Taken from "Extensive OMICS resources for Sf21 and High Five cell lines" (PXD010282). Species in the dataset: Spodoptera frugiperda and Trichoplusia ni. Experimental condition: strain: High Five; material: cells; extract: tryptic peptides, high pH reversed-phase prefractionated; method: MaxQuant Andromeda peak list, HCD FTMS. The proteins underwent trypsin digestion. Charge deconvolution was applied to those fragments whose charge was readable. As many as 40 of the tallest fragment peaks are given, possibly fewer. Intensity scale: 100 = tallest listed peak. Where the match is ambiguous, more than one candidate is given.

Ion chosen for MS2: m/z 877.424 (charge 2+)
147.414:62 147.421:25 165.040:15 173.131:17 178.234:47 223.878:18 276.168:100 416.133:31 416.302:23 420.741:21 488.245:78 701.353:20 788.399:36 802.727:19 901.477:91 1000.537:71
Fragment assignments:
a2: 173.131
y2: 276.168
y4: 488.245
y6: 701.353
y7: 788.399
y8: 901.477
y9: 1000.537
ID: SLDM[Oxidation]SGFVLSNVPDTR
Match confidence: 90%
Other candidates: none found
PTMs: oxidation on M4
Molecular formula: C74H120N20O27S
Calculated mass: 1752.8353 Da
Cleavages seen: 6 of 15
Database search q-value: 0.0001
Order not fixed by the main ion series: S1-F7, N11-V12, P13-D14, T15-R16